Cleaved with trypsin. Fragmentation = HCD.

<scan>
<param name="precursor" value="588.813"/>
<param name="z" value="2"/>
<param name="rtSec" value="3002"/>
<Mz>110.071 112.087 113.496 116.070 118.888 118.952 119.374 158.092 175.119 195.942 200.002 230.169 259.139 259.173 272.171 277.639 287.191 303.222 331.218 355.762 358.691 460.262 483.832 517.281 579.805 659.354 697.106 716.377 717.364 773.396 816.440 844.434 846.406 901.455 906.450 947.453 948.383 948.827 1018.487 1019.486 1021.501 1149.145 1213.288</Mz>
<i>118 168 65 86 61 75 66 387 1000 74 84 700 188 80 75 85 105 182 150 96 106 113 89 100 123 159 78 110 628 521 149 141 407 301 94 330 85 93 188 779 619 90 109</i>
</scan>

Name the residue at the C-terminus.
That is arginine (R).

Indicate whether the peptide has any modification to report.
Yes, the peptide has a TMT 6/10/11-plex tag on the N-terminus.

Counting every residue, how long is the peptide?
11 residues in total.

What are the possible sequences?
(tmt)-TEGAAGGAGTR
Probability: 0.99

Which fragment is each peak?
112.087,imm R-NH3
158.092,y1-NH3
175.119,y1
230.169,cleaved tag
259.139,y2-NH3
303.222,a1
331.218,b1
460.262,b2
517.281,b3
579.805,precursor-H2O(2+)
659.354,b5
716.377,b6
717.364,y9
773.396,b7
816.440,a8
844.434,b8
846.406,y10
901.455,b9